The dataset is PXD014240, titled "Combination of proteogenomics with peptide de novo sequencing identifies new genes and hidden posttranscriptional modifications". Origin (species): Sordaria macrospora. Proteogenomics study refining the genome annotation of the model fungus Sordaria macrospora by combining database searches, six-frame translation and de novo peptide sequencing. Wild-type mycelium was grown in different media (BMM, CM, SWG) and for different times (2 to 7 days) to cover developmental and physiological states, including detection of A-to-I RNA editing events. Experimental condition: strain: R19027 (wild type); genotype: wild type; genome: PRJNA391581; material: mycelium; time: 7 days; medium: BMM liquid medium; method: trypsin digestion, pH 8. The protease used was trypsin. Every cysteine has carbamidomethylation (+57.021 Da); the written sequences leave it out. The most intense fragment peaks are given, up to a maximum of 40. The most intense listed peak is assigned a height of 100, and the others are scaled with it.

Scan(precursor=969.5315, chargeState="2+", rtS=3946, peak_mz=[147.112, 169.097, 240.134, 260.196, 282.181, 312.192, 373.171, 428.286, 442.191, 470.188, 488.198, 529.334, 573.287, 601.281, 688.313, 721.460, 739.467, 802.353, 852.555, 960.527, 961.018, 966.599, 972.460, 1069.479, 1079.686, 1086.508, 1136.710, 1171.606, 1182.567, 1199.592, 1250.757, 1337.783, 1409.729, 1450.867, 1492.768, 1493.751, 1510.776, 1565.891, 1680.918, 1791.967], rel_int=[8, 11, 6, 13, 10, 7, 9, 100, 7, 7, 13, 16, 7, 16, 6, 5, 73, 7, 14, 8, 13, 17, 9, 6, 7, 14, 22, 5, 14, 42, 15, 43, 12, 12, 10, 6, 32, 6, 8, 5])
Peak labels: 147.112 = y1; 169.097 = PA internal; 240.134 = b2-H2O; 260.196 = y2; 282.181 = PAL internal; 312.192 = PLT internal; 373.171 = b3; 428.286 = y4; 470.188 = b4-H2O; 488.198 = b4; 529.334 = y5; 573.287 = a5; 601.281 = b5; 688.313 = b6; 721.460 = y7-H2O; 739.467 = y7; 802.353 = b7; 852.555 = y8; 960.527 = p-H2O++; 961.018 = p-NH3++; 966.599 = y9; 972.460 = b9; 1069.479 = b10-NH3; 1079.686 = y10; 1086.508 = b10; 1136.710 = y11; 1182.567 = b11-NH3; 1199.592 = b11; 1250.757 = y12; 1337.783 = y13; 1409.729 = b13; 1450.867 = y14; 1492.768 = b14-H2O; 1493.751 = b14-NH3; 1510.776 = b14; 1565.891 = y15; 1680.918 = y16; 1791.967 = b17
Plausible peptides:
- KEDDISNGLNLPLTPALK: 99%
Molecular formula: C85H144N22O29 | Calculated mass: 1937.0470 Da | Precursor mass error: +0.8 ppm | Intensity explained: 98% | Neutral mass: 1937.048 Da | Termini: one end was not made by the enzyme | Residues whose order the peaks leave open: K1-E2, P12-L13, P15-A16